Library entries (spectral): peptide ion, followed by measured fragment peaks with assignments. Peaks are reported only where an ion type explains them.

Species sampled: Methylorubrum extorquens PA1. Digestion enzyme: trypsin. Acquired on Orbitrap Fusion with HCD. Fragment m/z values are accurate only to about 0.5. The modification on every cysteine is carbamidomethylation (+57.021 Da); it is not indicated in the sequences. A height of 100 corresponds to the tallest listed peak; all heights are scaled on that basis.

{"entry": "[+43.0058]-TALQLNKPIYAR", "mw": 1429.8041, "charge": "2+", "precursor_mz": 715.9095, "mz": [175.07, 198.02, 216.08, 246.21, 301.20, 329.23, 457.29, 551.98, 608.43, 619.36, 644.09, 747.52, 861.63, 862.69, 974.59, 975.70, 1102.67, 1103.73], "int": [37, 77, 29, 13, 35, 65, 15, 32, 34, 98, 70, 17, 100, 15, 61, 22, 69, 17], "ion": ["y1", "b2-H2O", "b2", "y2", "a3", "b3", "b4", "y9²⁺", "y10²⁺", "y5", "y11²⁺", "y6", "y7", "y7+i", "y8", "y8+i", "y9", "y9+i"]}
Confidence: 85%